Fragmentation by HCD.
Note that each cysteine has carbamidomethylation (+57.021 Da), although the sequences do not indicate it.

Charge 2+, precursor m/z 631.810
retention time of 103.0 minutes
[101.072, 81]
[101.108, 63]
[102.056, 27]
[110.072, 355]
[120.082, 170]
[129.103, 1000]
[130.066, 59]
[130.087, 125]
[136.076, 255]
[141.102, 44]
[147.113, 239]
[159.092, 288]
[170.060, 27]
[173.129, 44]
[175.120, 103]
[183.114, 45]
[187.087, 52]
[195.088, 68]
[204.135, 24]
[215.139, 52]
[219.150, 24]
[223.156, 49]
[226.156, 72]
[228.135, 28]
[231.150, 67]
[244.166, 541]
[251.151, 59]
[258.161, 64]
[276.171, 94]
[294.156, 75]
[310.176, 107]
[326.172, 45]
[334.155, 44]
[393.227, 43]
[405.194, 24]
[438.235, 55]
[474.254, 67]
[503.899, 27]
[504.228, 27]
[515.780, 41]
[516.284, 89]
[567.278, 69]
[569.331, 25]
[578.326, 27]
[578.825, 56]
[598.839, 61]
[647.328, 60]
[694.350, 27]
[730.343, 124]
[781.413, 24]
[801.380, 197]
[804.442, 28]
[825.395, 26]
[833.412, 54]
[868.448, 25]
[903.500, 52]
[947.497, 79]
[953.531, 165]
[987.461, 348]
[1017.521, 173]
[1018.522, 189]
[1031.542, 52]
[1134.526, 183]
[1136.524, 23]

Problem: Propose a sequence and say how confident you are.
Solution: KFWAYEQYK
How sure: fairly high, 90%

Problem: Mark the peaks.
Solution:
101.072: immonium Q
101.108: a1
102.056: immonium E
120.082: immonium F
129.103: y1-H2O
130.087: y1-NH3
136.076: immonium Y
147.113: y1
159.092: immonium W
258.161: b2-H2O
276.171: b2
310.176: y2
405.194: int(FWA)
438.235: y3
567.278: y4
730.343: y5
801.380: y6
825.395: b6
987.461: y7
1134.526: y8

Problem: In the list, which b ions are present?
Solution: b2 and b6.

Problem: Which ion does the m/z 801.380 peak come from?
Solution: Ion y6 is the peak at m/z 801.380: the last 6 residues (AYEQYK), charge 1+.

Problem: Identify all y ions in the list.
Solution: y1, y2, y3, y4, y5, y6, y7 and y8.